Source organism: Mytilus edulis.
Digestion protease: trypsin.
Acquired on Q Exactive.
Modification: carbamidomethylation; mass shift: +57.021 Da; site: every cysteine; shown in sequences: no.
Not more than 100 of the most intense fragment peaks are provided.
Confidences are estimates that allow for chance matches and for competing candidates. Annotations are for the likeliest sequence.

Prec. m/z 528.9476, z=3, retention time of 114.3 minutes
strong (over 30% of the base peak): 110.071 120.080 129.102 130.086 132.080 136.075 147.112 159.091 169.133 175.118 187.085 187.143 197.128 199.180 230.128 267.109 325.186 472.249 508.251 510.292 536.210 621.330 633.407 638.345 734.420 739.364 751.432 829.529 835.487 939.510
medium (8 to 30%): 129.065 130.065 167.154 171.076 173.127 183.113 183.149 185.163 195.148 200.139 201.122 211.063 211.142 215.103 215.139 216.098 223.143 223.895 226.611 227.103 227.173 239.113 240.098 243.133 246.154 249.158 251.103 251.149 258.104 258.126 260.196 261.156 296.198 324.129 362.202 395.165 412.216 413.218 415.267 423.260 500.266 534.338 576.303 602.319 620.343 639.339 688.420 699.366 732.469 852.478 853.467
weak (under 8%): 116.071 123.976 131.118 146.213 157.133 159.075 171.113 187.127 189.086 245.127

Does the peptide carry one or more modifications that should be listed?
Negative.

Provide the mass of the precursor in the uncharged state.
Evaluating 3 × (m/z − 1.00728) gives 1583.821 Da.

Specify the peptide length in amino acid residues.
Its length is 14 residues.

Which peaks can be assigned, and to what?
y1 +K 147.112
y2 +I 260.196
y3 +Y 423.260
y4 +S 510.292
y5 +Q 638.345
y6 +L 751.432
y7 +T 852.478
y8 +S 939.510
b2 +AW 258.126
y1-H2O 129.102
y1-NH3 130.086
y5-H2O 620.343
a2 230.128
immonium Y 136.075
immonium W 159.091

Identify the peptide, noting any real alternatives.
AWSSTLSTLQSYIK
P(correct): 99%

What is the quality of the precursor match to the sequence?
m/z calculated: 528.9471. Resulting error: +0.9 ppm.

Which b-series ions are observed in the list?
b2.

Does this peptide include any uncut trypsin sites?
Missed cleavages: none.

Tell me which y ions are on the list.
y1, y2, y3, y4, y5, y6, y7 and y8.